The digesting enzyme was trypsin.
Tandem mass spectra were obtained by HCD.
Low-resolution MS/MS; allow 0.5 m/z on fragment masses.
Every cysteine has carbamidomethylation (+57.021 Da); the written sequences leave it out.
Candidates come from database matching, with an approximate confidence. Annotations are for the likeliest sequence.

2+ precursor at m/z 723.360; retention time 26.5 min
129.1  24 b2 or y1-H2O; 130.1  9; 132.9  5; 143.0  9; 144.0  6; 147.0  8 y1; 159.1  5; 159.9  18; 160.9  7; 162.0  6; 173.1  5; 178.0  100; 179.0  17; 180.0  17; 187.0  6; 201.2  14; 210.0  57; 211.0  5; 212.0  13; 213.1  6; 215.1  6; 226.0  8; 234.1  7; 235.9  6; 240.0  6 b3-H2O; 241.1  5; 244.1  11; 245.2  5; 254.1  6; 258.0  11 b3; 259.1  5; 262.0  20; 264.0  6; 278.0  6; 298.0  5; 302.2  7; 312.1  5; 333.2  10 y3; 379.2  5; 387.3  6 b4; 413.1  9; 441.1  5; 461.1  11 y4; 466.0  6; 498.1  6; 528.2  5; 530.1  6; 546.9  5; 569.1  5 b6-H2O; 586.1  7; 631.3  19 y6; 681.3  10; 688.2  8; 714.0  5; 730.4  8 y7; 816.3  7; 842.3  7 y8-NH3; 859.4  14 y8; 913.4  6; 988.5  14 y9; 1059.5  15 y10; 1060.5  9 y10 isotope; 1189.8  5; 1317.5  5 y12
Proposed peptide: AGEEAEEVGLKGEK
Confidence: 99%
Modified residues: none; Molecular formula: C60H100N16O25; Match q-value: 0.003; Order not fixed by the main ion series: A1-G2, G9-L10, G12-E13